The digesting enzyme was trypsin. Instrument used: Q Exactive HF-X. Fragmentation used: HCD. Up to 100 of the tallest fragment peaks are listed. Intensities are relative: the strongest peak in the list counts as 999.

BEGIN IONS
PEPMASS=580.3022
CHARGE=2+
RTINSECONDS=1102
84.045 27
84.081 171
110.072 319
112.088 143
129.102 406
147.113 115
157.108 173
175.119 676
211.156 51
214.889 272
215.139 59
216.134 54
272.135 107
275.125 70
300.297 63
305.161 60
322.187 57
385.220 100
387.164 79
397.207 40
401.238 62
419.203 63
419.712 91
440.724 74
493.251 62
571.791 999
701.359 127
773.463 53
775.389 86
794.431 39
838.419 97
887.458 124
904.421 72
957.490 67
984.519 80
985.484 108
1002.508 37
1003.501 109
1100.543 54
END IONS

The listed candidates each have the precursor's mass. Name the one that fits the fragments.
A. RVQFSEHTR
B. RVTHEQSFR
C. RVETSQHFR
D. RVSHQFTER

Answer: C

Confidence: very strong
Fragment annotation: 175.119 (y1) | 322.187 (y2) | 775.389 (y6) | 904.421 (y7) | 1003.501 (y8) | 385.220 (b3) | 701.359 (b6) | 838.419 (b7) | 419.712 (b7^2+) | 985.484 (b8) | 493.251 (b8^2+) | 157.108 (y1-18) | 305.161 (y2-17) | 957.490 (a8) | 571.791 (parent-17^2+) | 84.045 (immonium E-18) | 110.072 (immonium H) | 112.088 (immonium R-17)